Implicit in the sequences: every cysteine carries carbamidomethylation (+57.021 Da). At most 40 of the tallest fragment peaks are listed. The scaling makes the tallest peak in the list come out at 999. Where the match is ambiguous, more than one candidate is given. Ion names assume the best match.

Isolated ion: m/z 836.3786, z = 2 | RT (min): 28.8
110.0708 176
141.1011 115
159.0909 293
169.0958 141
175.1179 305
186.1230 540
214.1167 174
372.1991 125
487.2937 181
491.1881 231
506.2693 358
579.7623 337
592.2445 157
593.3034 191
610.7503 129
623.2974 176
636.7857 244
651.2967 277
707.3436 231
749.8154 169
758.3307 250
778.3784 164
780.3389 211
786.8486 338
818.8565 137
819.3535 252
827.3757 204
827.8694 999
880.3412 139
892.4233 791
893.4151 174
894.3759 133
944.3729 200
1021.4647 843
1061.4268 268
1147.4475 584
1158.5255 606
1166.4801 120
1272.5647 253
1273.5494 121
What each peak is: 110.0708 imm. H; 159.0909 imm. W; 175.1179 y1; 186.1230 a3; 214.1167 b3; 506.2693 y4; 579.7623 y10++; 593.3034 y5; 623.2974 a6; 636.7857 y11++; 651.2967 b6; 707.3436 y6; 749.8154 y13-NH3++; 758.3307 y13++; 778.3784 y7; 780.3389 b7; 786.8486 y14++; 827.3757 prec-H2O++; 827.8694 prec-NH3++; 892.4233 y8; 894.3759 b8; 1021.4647 y9; 1158.5255 y10; 1166.4801 b11; 1272.5647 y11
Peptide: VGGWNHENANSPFSR 0.99
Modifications: none
Chemical formula: C72H102N24O23
Theoretical neutral mass: 1670.7550 Da
Precursor mass error: -7.4 ppm
Share of listed intensity explained: 74%
Backbone bonds with an ion: 12 of 14
Peptide ends: one end was not made by the enzyme

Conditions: Origin (species): Actinia fragacea. Sample details: extract: SDT buffer protein extract, trypsin digest. Enzyme: trypsin. The instrument in this experiment was Q Exactive HF; ions were fragmented by HCD.